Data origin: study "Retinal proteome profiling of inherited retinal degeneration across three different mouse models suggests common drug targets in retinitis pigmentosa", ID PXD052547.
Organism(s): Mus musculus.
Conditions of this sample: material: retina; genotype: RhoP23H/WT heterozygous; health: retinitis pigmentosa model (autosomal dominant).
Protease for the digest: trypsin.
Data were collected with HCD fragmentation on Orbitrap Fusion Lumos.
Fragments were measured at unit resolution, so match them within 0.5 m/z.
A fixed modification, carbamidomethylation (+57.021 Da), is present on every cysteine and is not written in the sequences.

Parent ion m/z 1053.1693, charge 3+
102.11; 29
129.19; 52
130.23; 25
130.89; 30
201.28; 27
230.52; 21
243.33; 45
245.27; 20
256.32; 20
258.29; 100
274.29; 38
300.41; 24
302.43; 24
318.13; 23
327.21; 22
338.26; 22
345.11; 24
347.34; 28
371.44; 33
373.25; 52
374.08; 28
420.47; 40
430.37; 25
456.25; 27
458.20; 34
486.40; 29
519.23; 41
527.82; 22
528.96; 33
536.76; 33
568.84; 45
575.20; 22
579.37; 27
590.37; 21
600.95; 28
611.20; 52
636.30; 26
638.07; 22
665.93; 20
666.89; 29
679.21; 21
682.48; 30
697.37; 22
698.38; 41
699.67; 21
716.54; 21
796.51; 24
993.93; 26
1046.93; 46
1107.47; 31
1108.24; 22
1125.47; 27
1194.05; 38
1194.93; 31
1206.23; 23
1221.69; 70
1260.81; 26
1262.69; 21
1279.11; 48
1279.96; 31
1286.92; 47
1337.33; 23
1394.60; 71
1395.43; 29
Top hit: GAELSEENSEGGLHVDLAQIIEACDVCLK at M+1
Posterior probability: 70%
Lower-ranked matches: GAELSEEN(deam)SEGGLHVDLAQIIEACDVCLK (5%); GAELSEENSEGGLHVDLAQ(deam)IIEACDVCLK (5%); something else (20%)
Protein match: Eukaryotic translation initiation factor 3 subunit M (Eif3m, Q99JX4)
Measured neutral mass: 3156.486 Da (M+1 peak)
Fragment matches, taking the likeliest candidate: b2 (129.19); y2++ (130.89); b3 (258.29); y5++ (318.13); b4 (371.44); y3 (420.47); a5 (430.37); b5 (458.20); y4 (519.23); y10++ (611.20); b7-H2O (698.38); b7 (716.54); precursor-H2O+++ (1046.93); y9 (1107.47)